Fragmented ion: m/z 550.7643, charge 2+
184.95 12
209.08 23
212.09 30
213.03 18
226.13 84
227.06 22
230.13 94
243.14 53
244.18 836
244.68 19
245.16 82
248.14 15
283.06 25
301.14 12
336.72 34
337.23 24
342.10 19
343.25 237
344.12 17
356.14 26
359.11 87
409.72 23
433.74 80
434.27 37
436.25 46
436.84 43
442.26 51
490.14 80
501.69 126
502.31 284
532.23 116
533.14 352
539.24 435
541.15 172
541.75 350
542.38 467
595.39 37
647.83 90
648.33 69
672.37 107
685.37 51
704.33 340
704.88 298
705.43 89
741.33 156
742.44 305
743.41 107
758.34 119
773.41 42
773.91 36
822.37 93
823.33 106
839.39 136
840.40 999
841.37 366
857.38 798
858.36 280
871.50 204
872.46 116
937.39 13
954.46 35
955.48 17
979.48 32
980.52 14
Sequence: DNEGNEVVPK [confident, 99%]
Modifications: none
Error: -0.5 ppm
Explained intensity: 58%
Bonds covered: 7 of 9
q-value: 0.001
Organism: Saccharomyces cerevisiae
Precursor neutral mass: 1099.514 Da
Residues whose order the peaks leave open: D1-N2, N5-E6
Explained peaks:
212.09	b2-H2O
226.13	y2-H2O
230.13	b2
244.18	y2
342.10	b3-NH3
343.25	y3
359.11	b3
436.25	y8++
442.26	y4
541.75	p-H2O++
685.37	y6
741.33	b7-NH3
742.44	y7
743.41	y7 isotope
758.34	b7
839.39	b8-H2O
840.40	b8-NH3
841.37	b8-NH3 isotope
857.38	b8
858.36	b8 isotope
871.50	y8
872.46	y8 isotope
937.39	b9-NH3
954.46	b9
955.48	b9 isotope

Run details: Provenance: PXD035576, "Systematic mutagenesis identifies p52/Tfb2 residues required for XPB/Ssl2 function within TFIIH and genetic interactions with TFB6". Taxon: Saccharomyces cerevisiae. Digestion protease: trypsin. Instrument: Orbitrap Eclipse. Fragments were measured at unit resolution, so match them within 0.5 m/z.